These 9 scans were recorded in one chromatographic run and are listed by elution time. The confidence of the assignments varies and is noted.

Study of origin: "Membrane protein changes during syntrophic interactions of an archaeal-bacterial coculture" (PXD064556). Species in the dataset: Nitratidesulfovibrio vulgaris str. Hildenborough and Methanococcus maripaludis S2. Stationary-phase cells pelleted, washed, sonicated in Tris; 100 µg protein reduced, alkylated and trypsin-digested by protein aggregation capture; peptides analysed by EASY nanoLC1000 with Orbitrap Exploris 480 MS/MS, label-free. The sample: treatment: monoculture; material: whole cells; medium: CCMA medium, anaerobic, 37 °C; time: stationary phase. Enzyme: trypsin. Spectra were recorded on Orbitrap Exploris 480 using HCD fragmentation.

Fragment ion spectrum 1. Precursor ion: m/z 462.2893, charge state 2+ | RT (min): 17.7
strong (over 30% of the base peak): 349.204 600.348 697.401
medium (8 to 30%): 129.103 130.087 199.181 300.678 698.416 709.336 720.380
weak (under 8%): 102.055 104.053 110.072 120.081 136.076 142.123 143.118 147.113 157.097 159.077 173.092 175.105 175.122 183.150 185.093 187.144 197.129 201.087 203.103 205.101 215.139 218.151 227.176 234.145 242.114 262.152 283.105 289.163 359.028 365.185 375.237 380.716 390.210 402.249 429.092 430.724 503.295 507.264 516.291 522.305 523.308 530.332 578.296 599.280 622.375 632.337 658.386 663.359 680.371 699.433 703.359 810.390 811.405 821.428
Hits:
1. IIPPIQSR, probability 95%
Assignments:
m/z 349.204: y6²⁺
m/z 697.401: y6
m/z 600.348: y5
m/z 199.181: a2
m/z 300.678: y5²⁺
m/z 227.176: b2
m/z 503.295: y4
m/z 680.371: y6-NH3
m/z 390.210: y3
m/z 262.152: y2
m/z 175.122: y1
Probable co-eluting peptide: ITMAAAMSK (2+), giving y1 147.113, b2 215.139, y2 234.145, y3 365.185, y5 507.264, y6 578.296, y7 709.336, y8 810.390

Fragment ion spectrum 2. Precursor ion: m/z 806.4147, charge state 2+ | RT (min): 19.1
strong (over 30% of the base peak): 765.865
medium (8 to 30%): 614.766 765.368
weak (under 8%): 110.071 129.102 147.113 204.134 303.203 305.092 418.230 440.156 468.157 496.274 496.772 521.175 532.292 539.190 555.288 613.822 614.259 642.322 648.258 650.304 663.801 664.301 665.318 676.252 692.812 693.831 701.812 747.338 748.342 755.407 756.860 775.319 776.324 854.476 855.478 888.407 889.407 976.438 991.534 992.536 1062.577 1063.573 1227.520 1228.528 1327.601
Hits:
1. LLENETNRNAYFK, probability 40%
2. KRM(+15.99)TTPFISDDGVK as its M+1 isotope, probability 10%
3. another sequence or form, probability 50%
Assignments under the best match:
m/z 642.322: y5
m/z 129.102: y1-H2O
m/z 147.113: y1

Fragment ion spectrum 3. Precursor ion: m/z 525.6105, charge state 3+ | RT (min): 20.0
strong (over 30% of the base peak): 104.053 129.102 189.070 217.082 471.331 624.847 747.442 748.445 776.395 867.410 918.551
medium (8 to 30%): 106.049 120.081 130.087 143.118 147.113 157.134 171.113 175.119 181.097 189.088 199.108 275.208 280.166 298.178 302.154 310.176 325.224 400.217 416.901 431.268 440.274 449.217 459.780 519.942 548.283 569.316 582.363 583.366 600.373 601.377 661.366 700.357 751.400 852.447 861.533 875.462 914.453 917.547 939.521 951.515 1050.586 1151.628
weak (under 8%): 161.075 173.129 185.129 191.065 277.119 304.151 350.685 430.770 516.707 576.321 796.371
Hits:
1. K(+42.01)FLETYDQVVYK, probability 70%
2. another sequence or form, probability 30%
Assignments:
m/z 129.102: y1-H2O
m/z 751.400: y6
m/z 147.113: y1
m/z 310.176: y2
m/z 431.268: b3
m/z 449.217: y7-NH3²⁺
m/z 130.087: y1-NH3
m/z 143.118: a1
m/z 914.453: y7
m/z 519.942: p-NH3³⁺
m/z 120.081: immonium F
m/z 661.366: b5

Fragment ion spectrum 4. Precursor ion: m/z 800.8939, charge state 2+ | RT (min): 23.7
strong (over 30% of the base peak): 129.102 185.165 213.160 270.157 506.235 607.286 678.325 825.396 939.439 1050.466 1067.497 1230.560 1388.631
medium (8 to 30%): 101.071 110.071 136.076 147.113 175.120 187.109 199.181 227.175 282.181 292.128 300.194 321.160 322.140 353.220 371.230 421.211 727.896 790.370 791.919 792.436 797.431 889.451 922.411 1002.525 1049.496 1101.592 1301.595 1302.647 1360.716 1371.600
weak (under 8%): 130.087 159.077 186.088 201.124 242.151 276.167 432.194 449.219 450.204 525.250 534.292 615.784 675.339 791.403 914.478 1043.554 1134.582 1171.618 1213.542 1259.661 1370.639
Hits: not identified
Some peaks fit a peptide that may have been co-isolated: IQTGTVIVDGNIDTR (2+), giving y1 175.120, b2 242.151, y2 276.167, y6 675.339, y7 790.370, y9 1002.525, y10 1101.592, y12 1259.661

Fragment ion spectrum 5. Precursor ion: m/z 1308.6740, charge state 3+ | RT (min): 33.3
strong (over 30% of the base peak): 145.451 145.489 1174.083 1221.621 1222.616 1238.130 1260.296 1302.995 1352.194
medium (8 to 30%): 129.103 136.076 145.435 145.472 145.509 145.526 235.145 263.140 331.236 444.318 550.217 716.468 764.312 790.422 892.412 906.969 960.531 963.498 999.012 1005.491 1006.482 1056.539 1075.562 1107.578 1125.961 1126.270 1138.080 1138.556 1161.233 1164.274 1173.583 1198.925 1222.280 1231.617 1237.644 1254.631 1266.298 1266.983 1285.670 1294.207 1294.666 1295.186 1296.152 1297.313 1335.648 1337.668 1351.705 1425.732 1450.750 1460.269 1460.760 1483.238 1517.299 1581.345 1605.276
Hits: unknown

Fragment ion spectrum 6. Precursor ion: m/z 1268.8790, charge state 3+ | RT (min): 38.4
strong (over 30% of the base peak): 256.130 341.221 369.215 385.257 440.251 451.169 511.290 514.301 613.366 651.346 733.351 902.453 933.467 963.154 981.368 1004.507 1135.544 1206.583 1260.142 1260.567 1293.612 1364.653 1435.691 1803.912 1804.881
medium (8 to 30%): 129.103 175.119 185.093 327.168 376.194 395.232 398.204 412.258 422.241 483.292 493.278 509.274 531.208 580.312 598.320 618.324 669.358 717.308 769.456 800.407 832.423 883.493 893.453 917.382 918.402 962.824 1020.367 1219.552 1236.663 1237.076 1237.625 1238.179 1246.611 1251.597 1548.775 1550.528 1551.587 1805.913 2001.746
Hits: unassigned

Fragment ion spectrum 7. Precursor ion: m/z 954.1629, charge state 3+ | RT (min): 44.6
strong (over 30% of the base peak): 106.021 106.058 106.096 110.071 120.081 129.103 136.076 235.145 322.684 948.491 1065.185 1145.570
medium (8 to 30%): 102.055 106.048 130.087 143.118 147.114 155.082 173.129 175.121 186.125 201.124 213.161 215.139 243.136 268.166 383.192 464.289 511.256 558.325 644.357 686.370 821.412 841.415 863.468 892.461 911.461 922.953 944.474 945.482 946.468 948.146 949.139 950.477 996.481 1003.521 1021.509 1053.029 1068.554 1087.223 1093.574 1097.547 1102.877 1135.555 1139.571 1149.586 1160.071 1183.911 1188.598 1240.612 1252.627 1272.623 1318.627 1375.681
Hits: no reliable match

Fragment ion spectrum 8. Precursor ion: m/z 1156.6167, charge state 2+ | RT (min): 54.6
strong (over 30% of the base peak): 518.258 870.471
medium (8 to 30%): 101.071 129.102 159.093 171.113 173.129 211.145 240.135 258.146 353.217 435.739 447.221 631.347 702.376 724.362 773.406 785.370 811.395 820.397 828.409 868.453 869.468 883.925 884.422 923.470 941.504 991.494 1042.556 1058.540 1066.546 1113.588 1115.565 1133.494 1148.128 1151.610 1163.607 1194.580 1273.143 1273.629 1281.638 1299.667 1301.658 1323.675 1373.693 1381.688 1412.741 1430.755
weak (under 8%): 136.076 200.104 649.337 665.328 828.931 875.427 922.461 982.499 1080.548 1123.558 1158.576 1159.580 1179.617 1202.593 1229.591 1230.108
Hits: unassigned

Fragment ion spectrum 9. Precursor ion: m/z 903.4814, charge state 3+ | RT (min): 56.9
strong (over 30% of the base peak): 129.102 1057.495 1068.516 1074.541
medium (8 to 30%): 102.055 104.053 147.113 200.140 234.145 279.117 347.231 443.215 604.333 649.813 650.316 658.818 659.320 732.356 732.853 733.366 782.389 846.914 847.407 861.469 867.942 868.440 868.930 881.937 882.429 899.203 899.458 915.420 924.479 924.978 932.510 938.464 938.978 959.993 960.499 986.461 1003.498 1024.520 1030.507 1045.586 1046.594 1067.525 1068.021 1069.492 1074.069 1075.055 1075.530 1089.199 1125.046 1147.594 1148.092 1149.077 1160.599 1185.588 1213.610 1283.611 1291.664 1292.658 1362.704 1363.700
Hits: unassigned
Some peaks fit a peptide that may have been co-isolated: AGAERVSEDAAKMFVEALEEIAMDIAKEAADLSK (4+), giving y1 147.113, y2 234.145, y3 347.231, y6 604.333, y8 861.469, b9 915.420, y9 932.510, y10 1045.586, b11 1057.495, b12 1185.588, y12 1291.664